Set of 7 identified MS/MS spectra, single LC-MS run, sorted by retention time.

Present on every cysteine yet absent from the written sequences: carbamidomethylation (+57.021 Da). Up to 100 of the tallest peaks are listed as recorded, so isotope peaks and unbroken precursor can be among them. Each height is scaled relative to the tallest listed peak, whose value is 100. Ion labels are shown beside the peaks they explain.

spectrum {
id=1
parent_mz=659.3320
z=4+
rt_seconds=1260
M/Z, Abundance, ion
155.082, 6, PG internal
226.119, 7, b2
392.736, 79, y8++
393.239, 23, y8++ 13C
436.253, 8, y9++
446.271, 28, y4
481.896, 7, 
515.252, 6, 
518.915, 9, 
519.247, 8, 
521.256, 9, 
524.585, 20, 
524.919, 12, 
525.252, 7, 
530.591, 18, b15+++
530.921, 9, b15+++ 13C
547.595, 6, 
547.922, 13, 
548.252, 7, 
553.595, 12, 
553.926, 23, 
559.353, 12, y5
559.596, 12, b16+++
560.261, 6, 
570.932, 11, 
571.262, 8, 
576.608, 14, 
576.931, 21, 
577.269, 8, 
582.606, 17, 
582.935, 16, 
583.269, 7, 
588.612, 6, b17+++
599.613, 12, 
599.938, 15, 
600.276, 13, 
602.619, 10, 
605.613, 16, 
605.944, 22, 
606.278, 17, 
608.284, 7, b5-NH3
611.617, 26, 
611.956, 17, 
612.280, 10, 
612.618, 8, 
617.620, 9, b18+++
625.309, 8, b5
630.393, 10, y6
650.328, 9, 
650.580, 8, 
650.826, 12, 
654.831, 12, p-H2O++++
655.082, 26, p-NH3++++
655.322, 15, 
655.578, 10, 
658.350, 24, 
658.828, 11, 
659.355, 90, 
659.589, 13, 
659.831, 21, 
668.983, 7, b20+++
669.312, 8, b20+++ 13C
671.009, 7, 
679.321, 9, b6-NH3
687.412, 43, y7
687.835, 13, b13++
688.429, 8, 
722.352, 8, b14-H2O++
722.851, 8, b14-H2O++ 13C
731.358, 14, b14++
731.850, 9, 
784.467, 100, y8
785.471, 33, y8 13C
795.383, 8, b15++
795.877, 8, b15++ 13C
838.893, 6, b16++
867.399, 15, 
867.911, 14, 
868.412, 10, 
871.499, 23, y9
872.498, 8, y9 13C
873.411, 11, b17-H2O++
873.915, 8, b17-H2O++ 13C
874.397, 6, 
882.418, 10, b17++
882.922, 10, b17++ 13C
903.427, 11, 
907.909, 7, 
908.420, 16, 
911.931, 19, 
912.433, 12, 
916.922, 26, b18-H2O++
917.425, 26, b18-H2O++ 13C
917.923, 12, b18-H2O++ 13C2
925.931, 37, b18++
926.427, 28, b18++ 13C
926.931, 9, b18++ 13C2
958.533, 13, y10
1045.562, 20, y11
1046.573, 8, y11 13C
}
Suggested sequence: QPQRDASPGRGSHSQSSSPGALTLGR
Match probability: 99%
Other candidates: none found
Error: -1.1 ppm; Intensity explained: 51%

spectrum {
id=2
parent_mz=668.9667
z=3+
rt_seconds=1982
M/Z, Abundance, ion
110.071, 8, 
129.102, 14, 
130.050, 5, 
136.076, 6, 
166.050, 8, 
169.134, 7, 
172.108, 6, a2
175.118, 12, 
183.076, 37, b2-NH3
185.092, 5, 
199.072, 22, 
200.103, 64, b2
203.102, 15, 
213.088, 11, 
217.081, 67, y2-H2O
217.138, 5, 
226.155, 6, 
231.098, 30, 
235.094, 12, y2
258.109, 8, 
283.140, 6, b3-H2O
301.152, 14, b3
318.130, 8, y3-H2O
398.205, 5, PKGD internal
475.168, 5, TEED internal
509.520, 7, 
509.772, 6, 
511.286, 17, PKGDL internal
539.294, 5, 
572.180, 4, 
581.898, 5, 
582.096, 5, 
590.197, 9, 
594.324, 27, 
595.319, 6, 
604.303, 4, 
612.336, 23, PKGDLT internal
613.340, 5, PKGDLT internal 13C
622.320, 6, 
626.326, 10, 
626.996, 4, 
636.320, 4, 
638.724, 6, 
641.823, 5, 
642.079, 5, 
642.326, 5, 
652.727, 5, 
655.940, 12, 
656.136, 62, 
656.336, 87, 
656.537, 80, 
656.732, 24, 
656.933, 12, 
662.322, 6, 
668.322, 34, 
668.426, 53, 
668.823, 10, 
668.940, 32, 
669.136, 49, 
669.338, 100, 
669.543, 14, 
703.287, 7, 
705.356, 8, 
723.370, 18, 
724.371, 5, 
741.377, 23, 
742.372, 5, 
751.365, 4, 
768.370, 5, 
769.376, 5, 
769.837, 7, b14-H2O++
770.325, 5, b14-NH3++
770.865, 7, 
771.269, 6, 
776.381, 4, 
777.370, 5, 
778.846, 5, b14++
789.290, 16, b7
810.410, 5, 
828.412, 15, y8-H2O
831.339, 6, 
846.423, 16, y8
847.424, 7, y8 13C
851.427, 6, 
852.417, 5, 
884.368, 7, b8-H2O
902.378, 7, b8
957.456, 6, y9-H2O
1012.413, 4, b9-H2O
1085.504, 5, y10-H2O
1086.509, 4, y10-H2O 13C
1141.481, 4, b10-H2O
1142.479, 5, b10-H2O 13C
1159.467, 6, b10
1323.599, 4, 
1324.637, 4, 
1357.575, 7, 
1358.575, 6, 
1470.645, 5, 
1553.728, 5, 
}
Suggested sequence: AQTEEDDLQEPKGDLTES
Match probability: 90%
Other candidates: none found
Error: -1.2 ppm; Intensity explained: 28%

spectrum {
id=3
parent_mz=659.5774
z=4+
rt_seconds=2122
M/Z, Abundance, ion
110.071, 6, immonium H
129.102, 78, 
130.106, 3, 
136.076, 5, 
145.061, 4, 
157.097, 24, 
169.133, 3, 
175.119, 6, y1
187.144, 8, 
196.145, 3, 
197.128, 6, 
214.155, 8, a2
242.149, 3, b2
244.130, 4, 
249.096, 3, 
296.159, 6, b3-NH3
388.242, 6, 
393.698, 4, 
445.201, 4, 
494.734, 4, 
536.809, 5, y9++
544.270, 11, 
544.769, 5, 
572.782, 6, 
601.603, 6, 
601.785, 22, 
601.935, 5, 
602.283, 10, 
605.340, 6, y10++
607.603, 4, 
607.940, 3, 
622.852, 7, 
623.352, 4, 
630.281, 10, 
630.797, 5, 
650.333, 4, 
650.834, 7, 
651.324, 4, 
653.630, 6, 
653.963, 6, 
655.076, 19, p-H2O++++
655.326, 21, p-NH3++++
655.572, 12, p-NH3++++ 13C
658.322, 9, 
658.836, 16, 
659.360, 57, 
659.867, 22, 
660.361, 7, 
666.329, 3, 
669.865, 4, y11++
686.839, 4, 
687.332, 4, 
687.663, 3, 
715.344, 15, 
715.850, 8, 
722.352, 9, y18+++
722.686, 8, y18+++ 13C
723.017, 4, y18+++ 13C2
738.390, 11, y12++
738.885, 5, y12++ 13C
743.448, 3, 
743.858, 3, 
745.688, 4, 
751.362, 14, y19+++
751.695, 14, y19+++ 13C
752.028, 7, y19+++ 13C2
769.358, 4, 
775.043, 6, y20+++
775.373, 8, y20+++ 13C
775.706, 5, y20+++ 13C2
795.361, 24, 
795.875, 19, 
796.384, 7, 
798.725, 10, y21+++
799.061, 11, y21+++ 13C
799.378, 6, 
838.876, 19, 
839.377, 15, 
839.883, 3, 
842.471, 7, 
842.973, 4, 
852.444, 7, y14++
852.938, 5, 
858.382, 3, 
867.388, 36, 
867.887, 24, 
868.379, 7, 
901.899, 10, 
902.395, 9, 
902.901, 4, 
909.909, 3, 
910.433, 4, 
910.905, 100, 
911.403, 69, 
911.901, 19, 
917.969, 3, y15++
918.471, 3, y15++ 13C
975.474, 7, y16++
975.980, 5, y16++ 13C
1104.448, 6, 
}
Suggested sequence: QLAASSQDMIDHEHPESTRLTIR
Match probability: 99%
Other candidates: none found
Error: -0.6 ppm; Intensity explained: 21%

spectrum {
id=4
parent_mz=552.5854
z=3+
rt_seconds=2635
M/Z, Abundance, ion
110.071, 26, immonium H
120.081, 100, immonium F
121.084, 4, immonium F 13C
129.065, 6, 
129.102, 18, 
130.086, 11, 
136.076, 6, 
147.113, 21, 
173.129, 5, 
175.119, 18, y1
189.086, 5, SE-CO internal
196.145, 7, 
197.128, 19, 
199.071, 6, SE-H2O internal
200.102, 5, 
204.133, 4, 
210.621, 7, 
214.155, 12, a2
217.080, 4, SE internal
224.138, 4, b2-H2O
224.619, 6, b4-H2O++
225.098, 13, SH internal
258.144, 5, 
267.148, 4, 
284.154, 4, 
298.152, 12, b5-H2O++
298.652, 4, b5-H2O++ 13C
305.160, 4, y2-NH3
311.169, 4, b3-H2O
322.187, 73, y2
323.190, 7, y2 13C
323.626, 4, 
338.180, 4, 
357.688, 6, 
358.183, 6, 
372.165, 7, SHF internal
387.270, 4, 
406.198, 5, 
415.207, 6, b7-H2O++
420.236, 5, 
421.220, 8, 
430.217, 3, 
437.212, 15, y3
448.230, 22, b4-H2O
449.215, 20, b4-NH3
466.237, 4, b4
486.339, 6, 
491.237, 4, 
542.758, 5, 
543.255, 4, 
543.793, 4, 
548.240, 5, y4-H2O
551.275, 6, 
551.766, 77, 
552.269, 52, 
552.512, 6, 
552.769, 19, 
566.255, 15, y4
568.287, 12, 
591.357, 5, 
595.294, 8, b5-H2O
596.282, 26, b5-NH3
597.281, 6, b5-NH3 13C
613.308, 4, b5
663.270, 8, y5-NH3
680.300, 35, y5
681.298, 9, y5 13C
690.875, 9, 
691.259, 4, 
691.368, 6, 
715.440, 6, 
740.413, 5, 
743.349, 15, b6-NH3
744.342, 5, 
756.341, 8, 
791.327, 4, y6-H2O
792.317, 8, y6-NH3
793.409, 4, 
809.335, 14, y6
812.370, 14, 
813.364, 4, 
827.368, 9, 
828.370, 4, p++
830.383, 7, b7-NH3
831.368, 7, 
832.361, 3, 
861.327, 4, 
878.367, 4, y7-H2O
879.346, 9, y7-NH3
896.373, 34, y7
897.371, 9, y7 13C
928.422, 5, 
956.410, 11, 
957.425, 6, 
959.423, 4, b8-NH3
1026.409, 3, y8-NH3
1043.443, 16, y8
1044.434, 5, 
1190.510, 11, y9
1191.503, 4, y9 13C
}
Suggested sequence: QISHFFSENEDFR
Match probability: 99%
Other candidates: none found
Error: -1.9 ppm; Intensity explained: 57%
Probably mixed in: SIHGVGELM[Oxidation]TQVVLR/3 at m/z 552.30, with b3 = 338.180, y3 = 387.270, y4 = 486.339, y6 = 715.440

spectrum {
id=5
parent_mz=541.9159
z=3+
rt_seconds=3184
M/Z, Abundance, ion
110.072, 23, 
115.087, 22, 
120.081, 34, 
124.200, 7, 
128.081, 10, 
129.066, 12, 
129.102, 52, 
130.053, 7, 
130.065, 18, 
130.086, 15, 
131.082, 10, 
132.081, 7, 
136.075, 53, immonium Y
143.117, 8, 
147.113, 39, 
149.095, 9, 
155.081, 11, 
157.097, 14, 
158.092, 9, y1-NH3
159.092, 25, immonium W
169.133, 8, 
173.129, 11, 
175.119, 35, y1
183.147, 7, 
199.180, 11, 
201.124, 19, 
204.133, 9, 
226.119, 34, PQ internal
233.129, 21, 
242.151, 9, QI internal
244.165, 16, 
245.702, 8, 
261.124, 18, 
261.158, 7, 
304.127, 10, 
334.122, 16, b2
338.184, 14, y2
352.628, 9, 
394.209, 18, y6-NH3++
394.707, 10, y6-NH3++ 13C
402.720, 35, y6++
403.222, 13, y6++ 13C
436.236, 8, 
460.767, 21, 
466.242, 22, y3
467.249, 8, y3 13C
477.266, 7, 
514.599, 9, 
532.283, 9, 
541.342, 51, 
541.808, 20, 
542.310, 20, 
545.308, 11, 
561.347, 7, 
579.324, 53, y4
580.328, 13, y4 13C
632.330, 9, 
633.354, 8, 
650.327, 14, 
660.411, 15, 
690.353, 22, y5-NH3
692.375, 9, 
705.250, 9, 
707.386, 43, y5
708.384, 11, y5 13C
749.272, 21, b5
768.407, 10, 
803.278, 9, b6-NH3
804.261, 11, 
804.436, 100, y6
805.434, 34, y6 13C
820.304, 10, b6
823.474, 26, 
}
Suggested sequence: WM[Oxidation]DWNAPQIQYR
Match probability: 99%
Other candidates: none found
Error: -2.5 ppm; Intensity explained: 46%

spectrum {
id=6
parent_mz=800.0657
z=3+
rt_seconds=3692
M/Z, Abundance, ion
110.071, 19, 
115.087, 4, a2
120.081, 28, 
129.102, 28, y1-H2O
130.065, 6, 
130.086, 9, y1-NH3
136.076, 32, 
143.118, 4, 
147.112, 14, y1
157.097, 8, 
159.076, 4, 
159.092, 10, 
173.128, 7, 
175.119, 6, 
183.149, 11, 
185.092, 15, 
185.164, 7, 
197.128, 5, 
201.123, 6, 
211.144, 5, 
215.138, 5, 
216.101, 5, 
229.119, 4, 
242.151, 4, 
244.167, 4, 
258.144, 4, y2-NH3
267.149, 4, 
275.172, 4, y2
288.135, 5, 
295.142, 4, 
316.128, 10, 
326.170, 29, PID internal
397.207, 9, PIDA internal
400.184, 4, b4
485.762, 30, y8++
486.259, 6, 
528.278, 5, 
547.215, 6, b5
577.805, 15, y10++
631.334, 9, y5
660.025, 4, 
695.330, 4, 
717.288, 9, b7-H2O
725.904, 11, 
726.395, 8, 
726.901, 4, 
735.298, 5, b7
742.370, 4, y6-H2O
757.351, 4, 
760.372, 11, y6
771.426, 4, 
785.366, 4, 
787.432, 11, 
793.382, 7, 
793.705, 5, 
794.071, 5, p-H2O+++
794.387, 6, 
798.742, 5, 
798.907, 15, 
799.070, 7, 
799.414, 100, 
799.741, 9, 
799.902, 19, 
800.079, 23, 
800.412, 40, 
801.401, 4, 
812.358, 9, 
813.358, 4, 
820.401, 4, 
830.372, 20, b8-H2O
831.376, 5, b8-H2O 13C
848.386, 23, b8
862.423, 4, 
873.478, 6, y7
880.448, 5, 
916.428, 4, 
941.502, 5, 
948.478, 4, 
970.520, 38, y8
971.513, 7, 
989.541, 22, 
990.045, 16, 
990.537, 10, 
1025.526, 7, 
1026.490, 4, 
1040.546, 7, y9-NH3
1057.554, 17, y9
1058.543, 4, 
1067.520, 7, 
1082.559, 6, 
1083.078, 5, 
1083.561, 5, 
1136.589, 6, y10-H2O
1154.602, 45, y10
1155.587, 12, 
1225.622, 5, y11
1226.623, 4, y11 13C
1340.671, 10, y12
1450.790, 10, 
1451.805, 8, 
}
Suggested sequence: AAEQM[Oxidation]STLPIDAPSPLENLEQK
Match probability: 99%
Other candidates: none found
Error: +0.8 ppm; Intensity explained: 36%

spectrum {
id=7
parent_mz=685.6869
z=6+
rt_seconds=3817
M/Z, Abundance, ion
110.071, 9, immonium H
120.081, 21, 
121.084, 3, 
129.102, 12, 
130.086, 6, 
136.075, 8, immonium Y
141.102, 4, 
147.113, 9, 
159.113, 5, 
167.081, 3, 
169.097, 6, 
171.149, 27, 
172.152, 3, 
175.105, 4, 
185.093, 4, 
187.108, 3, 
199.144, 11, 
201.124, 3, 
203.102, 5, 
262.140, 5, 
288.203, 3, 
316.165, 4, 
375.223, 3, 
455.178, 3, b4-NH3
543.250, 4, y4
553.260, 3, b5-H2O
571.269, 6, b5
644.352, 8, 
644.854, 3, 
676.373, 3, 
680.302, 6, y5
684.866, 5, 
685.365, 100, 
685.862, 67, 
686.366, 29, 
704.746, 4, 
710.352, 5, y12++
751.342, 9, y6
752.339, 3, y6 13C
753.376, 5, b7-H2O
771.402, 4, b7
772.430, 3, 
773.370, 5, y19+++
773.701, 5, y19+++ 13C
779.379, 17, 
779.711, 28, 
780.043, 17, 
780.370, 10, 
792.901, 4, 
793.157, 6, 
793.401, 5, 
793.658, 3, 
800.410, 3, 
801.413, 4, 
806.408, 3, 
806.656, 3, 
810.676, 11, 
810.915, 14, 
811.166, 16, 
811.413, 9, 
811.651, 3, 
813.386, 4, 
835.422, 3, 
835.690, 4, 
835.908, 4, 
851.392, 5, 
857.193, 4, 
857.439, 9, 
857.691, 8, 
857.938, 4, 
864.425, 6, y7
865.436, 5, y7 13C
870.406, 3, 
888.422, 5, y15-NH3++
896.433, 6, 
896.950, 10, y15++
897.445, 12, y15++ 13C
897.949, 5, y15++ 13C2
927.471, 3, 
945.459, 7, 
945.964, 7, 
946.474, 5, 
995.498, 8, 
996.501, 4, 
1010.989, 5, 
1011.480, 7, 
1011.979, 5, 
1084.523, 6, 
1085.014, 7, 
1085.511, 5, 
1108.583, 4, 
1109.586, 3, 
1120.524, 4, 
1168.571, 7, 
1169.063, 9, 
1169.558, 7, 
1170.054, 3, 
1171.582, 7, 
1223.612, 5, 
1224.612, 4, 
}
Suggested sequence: QIDDVLSVASVRPAVLQVECHPYLAQNELIAHCHAR
Match probability: 90%
Other candidates: none found
Error: +1.0 ppm; Intensity explained: 14%

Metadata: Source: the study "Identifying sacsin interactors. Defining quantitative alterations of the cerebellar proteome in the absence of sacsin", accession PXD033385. The study covers Homo sapiens and Mus musculus. The sample: strain: C57BL/6; material: cerebellum; genotype: wild type; extract: whole tissue lysate (8 M urea); method: Orbitrap Exploris 480. Digestion: trypsin. The fragments were produced by HCD.